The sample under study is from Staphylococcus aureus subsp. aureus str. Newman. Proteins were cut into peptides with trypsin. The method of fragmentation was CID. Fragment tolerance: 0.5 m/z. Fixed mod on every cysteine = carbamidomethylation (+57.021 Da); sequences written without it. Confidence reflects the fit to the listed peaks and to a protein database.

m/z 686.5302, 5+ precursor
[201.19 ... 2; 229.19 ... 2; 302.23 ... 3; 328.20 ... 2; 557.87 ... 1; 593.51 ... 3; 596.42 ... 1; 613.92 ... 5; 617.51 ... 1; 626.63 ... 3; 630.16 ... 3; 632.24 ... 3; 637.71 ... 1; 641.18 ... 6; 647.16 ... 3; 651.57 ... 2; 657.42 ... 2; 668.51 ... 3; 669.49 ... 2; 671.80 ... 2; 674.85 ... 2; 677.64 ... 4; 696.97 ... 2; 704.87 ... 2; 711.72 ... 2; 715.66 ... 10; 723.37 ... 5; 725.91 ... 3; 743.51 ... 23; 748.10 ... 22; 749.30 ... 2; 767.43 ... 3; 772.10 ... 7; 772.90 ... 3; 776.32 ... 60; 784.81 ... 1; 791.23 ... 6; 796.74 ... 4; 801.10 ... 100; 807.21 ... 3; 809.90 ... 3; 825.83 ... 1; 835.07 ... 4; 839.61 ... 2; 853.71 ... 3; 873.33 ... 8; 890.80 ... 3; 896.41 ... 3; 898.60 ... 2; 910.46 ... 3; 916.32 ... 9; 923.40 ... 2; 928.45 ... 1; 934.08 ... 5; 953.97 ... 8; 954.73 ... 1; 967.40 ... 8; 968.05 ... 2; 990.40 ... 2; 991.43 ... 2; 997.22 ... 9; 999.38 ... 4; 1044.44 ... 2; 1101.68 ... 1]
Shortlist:
1. DIVLELEDMGFDIEASHHEVAPGQHEIDFK[+8.0142]	0.98
Chemical formula: C145[13C]6H226N36[15N]2O51S; Calculated mass: 3427.6122 Da; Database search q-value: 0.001; Precursor neutral mass: 3427.615 Da; Residues whose order the peaks leave open: D1-V3, E5-L6, E7-D28, F29-K30
Fragment ions: y_2 = 302.23 | y_24^3 = 916.32 | y_26^3 = 997.22 | b_3 = 328.20 | a_2 = 201.19